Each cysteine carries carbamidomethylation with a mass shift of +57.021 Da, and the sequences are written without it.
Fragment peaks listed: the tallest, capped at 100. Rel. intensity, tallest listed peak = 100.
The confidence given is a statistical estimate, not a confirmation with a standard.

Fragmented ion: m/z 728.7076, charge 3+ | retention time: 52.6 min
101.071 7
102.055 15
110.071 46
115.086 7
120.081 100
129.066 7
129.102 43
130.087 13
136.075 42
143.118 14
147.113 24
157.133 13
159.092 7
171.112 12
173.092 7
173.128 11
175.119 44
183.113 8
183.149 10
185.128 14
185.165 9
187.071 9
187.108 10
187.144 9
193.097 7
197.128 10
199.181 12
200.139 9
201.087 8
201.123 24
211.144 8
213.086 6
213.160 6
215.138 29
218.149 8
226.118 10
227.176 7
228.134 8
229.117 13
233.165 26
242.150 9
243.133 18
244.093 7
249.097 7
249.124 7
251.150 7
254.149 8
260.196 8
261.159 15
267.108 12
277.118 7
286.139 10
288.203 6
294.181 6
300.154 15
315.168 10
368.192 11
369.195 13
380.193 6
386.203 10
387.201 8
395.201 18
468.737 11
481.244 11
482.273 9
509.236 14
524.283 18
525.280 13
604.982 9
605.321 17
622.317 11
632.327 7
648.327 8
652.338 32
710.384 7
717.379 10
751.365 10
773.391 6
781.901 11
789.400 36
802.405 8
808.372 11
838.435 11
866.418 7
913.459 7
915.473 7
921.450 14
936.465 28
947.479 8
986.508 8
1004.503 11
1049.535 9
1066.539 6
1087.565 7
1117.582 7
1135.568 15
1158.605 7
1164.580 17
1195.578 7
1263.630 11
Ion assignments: 101.071 Q immonium, 102.055 E immonium, 110.071 H immonium, 120.081 F immonium, 136.075 Y immonium, 143.118 int(GI-28), 171.112 int(GI), 175.119 y1, 185.165 int(IV-28), 187.071 int(EG), 187.108 int(SV), 201.123 int(N(deam)I-28), 213.160 int(IV), 215.138 a2, 229.117 int(N(deam)I), 233.165 int(IF-28), 243.133 b2, 249.097 int(EH-18), 251.150 int(HL), 261.159 int(IF), 267.108 int(EH), 300.154 int(LEG), 380.193 int(EHL), 386.203 y6-18^2+, 395.201 y6^2+, 468.737 y7^2+, 509.236 b4, 524.283 y4, 525.280 y8^2+, 604.982 y15^3+, 605.321 y15^3+ 13C, 622.317 b5, 632.327 y10^2+, 652.338 y5, 717.379 y12^2+, 751.365 b6, 773.391 y13-17^2+, 781.901 y13^2+, 789.400 y6, 808.372 b7, 838.435 y14^2+, 921.450 b8, 936.465 y7, 1049.535 y8, 1135.568 b10, 1164.580 y9, 1263.630 y10
Peptide: LEEHLEGIVN(deam)IFHQYSVR
Probability correct: 99%
Alternatives: n/a
Modified residues: deamidation on N10; Matched intensity: 63%; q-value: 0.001; Species: Homo sapiens; Order not fixed by the main ion series: L1-E2, Y15-V17

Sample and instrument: The sample was prepared from Homo sapiens. The sample: material: dental calculus; extract: EDTA demineralization, FASP tryptic digest. The protease here was trypsin. Analysis was carried out on Q Exactive HF.